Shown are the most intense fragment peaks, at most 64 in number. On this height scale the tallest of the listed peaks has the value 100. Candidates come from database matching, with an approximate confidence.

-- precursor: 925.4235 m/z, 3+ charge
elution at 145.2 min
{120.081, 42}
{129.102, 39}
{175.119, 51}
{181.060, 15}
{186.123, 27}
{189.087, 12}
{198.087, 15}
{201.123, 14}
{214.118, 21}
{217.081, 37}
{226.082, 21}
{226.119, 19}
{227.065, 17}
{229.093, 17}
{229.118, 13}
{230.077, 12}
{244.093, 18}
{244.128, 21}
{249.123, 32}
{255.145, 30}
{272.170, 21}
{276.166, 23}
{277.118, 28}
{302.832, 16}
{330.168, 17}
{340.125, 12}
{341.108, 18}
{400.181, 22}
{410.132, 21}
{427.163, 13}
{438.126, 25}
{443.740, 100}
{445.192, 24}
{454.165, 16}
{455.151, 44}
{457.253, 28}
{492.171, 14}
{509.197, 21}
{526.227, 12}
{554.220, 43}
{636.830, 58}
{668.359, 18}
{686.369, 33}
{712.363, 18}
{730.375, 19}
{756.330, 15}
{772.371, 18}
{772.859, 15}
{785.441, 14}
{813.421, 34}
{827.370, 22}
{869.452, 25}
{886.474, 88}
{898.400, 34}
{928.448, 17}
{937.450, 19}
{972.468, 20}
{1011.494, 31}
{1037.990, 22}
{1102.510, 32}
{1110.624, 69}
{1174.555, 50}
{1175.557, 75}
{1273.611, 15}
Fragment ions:
175.119 y1 +R
272.170 y2 +P
457.253 y4 +NA
813.421 y7 +LNE
928.448 y8 +D
772.371 y13^2
972.468 y17^2
1037.990 y18^2 +M
1102.510 y19^2 +E
244.093 b2 +QD
255.145 y2-NH3
226.082 b2-H2O
227.065 b2-NH3
340.125 b3-H2O
341.108 b3-NH3
454.165 b4-H2O
455.151 b4-NH3
554.220 b5-NH3
330.168 internal SLE
Peptide: QDNNVEMASLEAC(+57.02)IRDDLNENAPR [0.90]
Mods: carbamidomethylation on C13
Calculated monoisotopic mass: 2773.2396 Da
Precursor error: +3.3 ppm
Protein match: Glutamine--tRNA ligase (glnS, B4EV71)
Organism: Proteus mirabilis
Precursor neutral mass: 2773.249 Da
Probably mixed in: FEANNVYLAAMYGETR (2+, m/z 924.93): y2 276.166, b2 277.118, y6 756.330, y7 827.370, y9 1011.494, y10 1174.555

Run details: The study's record names Candida albicans and Proteus mirabilis HI4320. The sample: strain: HI4320; medium: KBM cell culture medium; treatment: none (unconditioned medium); time: 5 h. Protease used: trypsin. Recorded on Q Exactive HF.